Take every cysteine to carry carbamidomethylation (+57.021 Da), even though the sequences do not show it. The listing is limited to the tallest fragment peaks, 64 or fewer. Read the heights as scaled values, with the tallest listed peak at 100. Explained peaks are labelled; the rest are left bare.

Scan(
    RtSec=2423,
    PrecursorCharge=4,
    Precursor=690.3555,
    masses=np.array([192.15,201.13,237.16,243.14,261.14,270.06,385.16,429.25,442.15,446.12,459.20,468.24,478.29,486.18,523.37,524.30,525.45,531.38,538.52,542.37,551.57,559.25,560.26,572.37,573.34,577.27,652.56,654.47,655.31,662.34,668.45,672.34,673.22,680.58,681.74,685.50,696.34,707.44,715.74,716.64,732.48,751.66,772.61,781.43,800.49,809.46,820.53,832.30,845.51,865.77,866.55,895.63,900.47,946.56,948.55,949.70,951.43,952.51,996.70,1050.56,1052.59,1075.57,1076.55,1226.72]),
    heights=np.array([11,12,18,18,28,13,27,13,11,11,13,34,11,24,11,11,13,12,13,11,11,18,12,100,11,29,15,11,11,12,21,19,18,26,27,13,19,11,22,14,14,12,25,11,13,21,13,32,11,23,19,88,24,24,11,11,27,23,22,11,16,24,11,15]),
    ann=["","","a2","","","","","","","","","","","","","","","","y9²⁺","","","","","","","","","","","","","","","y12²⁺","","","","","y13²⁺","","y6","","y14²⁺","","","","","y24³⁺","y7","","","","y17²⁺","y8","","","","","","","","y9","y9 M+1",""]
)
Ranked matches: {"YTDEGASHVAAIIAGNLETLNEVSKR": 0.90}
Monoisotopic mass: 2757.3933 Da
Precursor error: -0.2 ppm
Matched intensity: 20%
Bond coverage: 9 of 25
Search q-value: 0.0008
Precursor neutral mass: 2757.393 Da
Order not fixed by the main ion series: Y1-T2, D3-V9, A10-I12, G15-L17, N21-R26

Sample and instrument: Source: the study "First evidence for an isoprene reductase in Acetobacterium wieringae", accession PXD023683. The sample: organism: enrichment culture (Acetobacterium wieringae and Comamonas sp.); material: cells; medium: H2/bicarbonate minimal medium; treatment: isoprene; time: 10 days. Digested with trypsin. Acquired on Orbitrap Fusion Lumos with HCD. Fragment tolerance: 0.5 m/z.